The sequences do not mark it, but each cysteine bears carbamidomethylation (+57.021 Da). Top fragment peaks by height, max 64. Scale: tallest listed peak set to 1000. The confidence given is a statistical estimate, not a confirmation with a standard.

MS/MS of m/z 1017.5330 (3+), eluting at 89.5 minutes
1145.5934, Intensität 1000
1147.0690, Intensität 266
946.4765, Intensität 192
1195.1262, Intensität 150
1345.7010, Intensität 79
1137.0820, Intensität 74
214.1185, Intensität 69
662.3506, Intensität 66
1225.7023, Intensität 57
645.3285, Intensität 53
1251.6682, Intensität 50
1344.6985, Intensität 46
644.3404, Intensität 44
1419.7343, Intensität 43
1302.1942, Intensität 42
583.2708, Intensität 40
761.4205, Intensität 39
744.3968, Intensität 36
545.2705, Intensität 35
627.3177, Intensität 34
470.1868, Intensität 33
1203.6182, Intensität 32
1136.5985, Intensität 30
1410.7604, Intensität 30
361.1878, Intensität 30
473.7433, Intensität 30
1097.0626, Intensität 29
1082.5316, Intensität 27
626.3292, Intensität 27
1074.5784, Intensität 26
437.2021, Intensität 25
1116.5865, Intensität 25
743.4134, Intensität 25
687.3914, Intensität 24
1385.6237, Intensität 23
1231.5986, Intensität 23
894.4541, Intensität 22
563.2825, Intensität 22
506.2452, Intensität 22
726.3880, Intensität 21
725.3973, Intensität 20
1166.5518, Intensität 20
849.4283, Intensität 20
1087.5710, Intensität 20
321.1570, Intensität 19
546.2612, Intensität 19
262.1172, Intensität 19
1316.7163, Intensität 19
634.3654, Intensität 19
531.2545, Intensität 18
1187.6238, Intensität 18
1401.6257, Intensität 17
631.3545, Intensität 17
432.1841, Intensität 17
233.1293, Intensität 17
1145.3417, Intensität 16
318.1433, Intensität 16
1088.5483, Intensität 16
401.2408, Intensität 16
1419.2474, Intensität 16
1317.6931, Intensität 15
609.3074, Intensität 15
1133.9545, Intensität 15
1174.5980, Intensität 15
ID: VNFSTLVPPYRPFLSESGLPSMSLQQR
Probability correct: 0.90
Mods: none | Calculated monoisotopic mass: 3049.5695 Da | Mass error: +2.5 ppm | From protein: Uncharacterized protein (Esi_0013_0141, D8LEC3) | Organism: Ectocarpus siliculosus | Order not fixed by the main ion series: V1-N2, P9-E16, G18-L19, S21-M22, S23-R27
Fragment matches:
- b2, 214.1185
- int NF, 262.1172
- b3, 361.1878
- int STLV, 401.2408
- y8 2+, 473.7433
- b5-H2O, 531.2545
- y5, 631.3545
- b6-H2O, 644.3404
- b6-NH3, 645.3285
- b6, 662.3506
- b7-H2O, 743.4134
- b7-NH3, 744.3968
- b7, 761.4205
- y7, 849.4283
- y8, 946.4765
- y19-NH3 2+, 1088.5483
- y19 2+, 1097.0626
- y10, 1116.5865
- b21-NH3 2+, 1136.5985
- y20-NH3 2+, 1137.0820
- y20 2+, 1145.5934
- y21 2+, 1195.1262
- y11, 1203.6182
- y22 2+, 1251.6682
- y23 2+, 1302.1942
- y24 2+, 1345.7010
- y25 2+, 1419.2474

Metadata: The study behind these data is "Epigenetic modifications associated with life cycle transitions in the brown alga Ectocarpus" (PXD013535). Sample origin: Ectocarpus siliculosus. Recorded for this sample: strain: Ec32; material: histones from isolated nuclei; extract: acid-extracted histones, SDS-PAGE gel band, protease digest. Cleaved with trypsin. Spectra were recorded on Q Exactive HF-X using HCD fragmentation.